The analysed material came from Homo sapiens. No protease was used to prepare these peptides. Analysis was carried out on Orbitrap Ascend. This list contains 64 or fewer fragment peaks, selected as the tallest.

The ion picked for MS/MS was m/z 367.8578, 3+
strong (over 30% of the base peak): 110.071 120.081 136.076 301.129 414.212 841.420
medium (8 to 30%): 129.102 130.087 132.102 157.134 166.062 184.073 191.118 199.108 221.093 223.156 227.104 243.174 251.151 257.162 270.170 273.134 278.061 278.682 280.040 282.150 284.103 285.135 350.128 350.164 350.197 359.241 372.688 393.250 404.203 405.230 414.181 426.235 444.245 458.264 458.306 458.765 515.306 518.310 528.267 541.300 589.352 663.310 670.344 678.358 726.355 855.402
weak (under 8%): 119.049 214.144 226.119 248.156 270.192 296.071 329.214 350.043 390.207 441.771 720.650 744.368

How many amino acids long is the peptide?
It has 9 residues.

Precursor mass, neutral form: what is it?
The m/z less the proton mass (1.00728), all multiplied by 3, is 1100.552 Da.

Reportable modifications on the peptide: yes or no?
None to report.

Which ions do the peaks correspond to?
| m/z | ion |
|---|---|
| 132.102 | y1 +I |
| 301.129 | b2 +YH |
| 414.212 | b3 +L |
| 744.368 | b6 +SKD |
| 372.688 | b6++ |
| 841.420 | b7 +P |
| 670.344 | y6-H2O |
| 726.355 | b6-H2O |
| 273.134 | a2 |
| 444.245 | int LSKD |
| 110.071 | imm. H |
| 136.076 | imm. Y |

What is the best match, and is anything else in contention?
YHLSKDPEI
Reliability: very strong, 98%
Other contenders: none in contention

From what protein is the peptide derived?
Sterol 26-hydroxylase, mitochondrial (CYP27A1, Q02318), residues 349 to 357.

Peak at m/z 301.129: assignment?
The ion b2 gives the peak at m/z 301.129; it corresponds to the first 2 residues (YH), charge 1+.